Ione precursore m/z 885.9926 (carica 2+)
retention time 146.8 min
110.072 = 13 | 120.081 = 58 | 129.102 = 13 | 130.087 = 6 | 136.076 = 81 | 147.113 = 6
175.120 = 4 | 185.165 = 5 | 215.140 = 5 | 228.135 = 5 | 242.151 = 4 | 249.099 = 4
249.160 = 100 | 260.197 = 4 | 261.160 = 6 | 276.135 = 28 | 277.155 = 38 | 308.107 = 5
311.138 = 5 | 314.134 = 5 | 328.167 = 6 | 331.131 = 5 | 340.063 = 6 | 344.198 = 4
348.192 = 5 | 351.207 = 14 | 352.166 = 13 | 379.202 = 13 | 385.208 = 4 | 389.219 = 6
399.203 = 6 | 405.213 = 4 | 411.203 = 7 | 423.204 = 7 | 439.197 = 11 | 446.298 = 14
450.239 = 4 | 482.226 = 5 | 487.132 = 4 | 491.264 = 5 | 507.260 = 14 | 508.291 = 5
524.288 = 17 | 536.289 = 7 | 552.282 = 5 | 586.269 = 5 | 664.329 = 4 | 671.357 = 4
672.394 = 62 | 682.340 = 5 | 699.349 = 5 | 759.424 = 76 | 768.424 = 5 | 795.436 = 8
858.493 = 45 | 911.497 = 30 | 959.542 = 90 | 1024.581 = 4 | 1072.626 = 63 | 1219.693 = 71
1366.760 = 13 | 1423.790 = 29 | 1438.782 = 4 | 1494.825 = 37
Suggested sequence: YIAGFFLTVSPESVLK
Match probability: 99%
Modifications: none; Theoretical neutral mass: 1769.9604 Da; Precursor mass error: +5.8 ppm; Protein: Adenosine kinase (ADK, P55263); Protein positions: 183-198; Protein's organism: Homo sapiens
What each peak is: 249.16 [a2], 959.54 [y9], 136.08 [imm(Y)], 759.42 [y7], 1219.69 [y11], 1072.63 [y10], 672.39 [y6], 120.08 [imm(F)], 858.49 [y8], 277.16 [b2], 1494.83 [y14], 1423.79 [y13], 276.14 [internal AGF], 524.29 [a5], 446.30 [y4], 129.10 [y1-H2O], 1366.76 [y12], 352.17 [internal GFF], 423.20 [internal AGFF], 130.09 [y1-NH3], 147.11 [y1], 389.22 [internal IAGF], 261.16 [internal FL], 552.28 [b5], 215.14 [internal LT], 348.19 [b3], 314.13 [internal SPE], 699.35 [b6], 671.36 [a6], 405.21 [b4], 242.15 [internal IAG], 260.20 [y2], 385.21 [internal TVSP]

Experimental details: Sample source (organism): Homo sapiens. Experimental condition: material: stimulated saliva; extract: LysC and trypsin digest; method: nano-LC C18 reversed phase, Q Exactive HF, top12 DDA HCD. Fragmented by HCD.